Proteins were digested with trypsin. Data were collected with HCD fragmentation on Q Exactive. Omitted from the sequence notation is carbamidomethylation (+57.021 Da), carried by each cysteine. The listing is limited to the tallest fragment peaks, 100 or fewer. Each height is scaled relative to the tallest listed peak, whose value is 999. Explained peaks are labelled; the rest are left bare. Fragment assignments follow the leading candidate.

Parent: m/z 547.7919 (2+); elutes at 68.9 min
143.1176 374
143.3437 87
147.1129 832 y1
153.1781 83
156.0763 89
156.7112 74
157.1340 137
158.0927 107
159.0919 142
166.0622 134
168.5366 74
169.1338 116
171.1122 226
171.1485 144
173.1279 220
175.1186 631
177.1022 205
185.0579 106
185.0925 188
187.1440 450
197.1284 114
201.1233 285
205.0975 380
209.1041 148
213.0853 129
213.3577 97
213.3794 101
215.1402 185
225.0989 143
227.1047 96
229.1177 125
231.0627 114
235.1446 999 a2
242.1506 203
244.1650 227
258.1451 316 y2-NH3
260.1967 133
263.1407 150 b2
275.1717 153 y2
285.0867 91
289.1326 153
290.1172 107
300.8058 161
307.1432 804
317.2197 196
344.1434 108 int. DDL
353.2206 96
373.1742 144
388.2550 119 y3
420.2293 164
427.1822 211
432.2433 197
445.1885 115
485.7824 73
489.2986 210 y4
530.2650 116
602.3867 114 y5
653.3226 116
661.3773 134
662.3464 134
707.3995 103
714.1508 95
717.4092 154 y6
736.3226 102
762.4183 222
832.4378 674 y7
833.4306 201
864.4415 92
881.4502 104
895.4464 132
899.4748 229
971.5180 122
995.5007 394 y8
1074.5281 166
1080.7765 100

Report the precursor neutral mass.
The m/z less the proton mass (1.00728), all multiplied by 2, is 1093.569 Da.

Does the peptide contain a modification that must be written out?
The answer is no.

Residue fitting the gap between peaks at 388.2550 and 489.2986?
Taking the difference yields 101.0436, in agreement with threonine (T), residue mass 101.0477.

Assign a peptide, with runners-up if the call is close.
VYDDLTLQK
Est. probability: 99%
Also possible: none close

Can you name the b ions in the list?
b2.

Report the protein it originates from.
Keratin, type I cytoskeletal 20 (Krt20, P25030), residues 184 to 192.

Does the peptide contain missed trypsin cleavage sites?
No.